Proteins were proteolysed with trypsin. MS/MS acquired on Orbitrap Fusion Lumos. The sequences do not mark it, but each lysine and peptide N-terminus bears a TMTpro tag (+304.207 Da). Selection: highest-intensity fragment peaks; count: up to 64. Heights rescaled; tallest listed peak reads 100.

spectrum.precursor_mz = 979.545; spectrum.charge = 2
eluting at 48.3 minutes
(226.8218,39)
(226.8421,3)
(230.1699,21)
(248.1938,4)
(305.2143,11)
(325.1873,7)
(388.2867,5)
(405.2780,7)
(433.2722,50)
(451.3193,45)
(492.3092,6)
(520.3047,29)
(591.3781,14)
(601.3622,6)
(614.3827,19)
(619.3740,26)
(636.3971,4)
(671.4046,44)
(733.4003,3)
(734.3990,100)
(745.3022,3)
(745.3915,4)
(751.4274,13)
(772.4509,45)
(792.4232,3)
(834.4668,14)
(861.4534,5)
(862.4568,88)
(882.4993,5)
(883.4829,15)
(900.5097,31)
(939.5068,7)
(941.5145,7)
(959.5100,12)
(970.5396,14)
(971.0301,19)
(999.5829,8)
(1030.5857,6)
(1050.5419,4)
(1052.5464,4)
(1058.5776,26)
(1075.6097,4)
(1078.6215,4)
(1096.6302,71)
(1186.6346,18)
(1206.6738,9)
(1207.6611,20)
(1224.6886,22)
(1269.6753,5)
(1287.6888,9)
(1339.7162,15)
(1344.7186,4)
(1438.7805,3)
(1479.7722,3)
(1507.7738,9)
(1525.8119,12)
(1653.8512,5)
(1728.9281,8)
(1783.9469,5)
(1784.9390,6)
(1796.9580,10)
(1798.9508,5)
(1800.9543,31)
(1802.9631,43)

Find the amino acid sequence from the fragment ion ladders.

At charge 2+, a precursor m/z of 979.545 gives a neutral mass of 1957.075 Da.

y series | from C-terminus | start H2O + H+ (19.018):
y1 451.3193: +432.3015 = K(+304.21)
y2 614.3827: +163.0634 = Y
y3 671.4046: +57.0219 = G
y4 772.4509: +101.0463 = T
y5 900.5097: +128.0588 = Q
y6 999.5829: +99.0732 = V
y7 1096.6302: +97.0473 = P
y8 1224.6886: +128.0584 = Q
y9 1339.7162: +115.0276 = D
y10 1438.7805: +99.0643 = V
y11 1525.8119: +87.0314 = S
Gap from the last y ion to MH+: 432.27 = Q with the terminal +304.21

Reading the b ions from the N-terminus, with a proton (1.007) as the start:
b1 433.2722: +432.2649 = Q with the terminal +304.21
b2 520.3047: +87.0325 = S
b3 619.3740: +99.0693 = V
b4 734.3990: +115.0250 = D
b5 862.4568: +128.0578 = Q
b6 959.5100: +97.0532 = P
b7 1058.5776: +99.0676 = V
b8 1186.6346: +128.0570 = Q
b9 1287.6888: +101.0542 = T
b11 1507.7738: +220.0850 = a gap (could be G + Y, in either order)
How far from the last b ion to MH+ minus water? 432.30 = K(+304.21)

Sequence matched: QSVDQPVQTGYK (theoretical mass 1957.077 Da).

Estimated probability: 99%
Peak labels:
- 305.2143: intact tag
- 325.1873: QPV internal
- 405.2780: a1
- 433.2722: b1
- 451.3193: y1
- 492.3092: a2
- 520.3047: b2
- 591.3781: a3
- 601.3622: b3-H2O
- 614.3827: y2
- 619.3740: b3
- 671.4046: y3
- 734.3990: b4
- 772.4509: y4
- 834.4668: a5
- 862.4568: b5
- 882.4993: y5-H2O
- 883.4829: y5-NH3
- 900.5097: y5
- 959.5100: b6
- 970.5396: precursor-H2O²⁺
- 971.0301: precursor-NH3²⁺
- 999.5829: y6
- 1030.5857: a7
- 1058.5776: b7
- 1078.6215: y7-H2O
- 1096.6302: y7
- 1186.6346: b8
- 1206.6738: y8-H2O
- 1207.6611: y8-NH3
- 1224.6886: y8
- 1269.6753: b9-H2O
- 1287.6888: b9
- 1339.7162: y9
- 1438.7805: y10
- 1479.7722: a11
- 1507.7738: b11
- 1525.8119: y11